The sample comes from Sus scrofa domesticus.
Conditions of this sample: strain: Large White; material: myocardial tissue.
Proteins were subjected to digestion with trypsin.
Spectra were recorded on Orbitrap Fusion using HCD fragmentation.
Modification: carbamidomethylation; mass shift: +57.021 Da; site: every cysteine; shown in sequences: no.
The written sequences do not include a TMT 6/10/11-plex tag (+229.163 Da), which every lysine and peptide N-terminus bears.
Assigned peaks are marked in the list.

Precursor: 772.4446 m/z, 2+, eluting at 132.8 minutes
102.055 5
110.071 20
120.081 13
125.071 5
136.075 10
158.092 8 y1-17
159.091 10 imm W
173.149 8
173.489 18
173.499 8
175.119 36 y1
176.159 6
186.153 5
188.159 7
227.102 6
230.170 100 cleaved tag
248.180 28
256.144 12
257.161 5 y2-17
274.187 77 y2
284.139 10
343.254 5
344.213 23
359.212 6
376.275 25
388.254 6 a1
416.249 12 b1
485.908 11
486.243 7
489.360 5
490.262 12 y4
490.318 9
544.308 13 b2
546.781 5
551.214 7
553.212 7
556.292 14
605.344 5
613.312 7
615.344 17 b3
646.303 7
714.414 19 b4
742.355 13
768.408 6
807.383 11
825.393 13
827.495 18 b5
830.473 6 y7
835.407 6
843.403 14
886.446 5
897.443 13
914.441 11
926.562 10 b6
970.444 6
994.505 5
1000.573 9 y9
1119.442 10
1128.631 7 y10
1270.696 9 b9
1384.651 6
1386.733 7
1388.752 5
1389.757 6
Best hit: WQAVLVQTDVR
Probability: 99%
Calculated mass: 1542.8721 Da; Intensity explained: 46%; Bond coverage: 9 of 10; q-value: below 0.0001; Precursor neutral mass: 1542.875 Da; Residues whose order the peaks leave open: T8-D9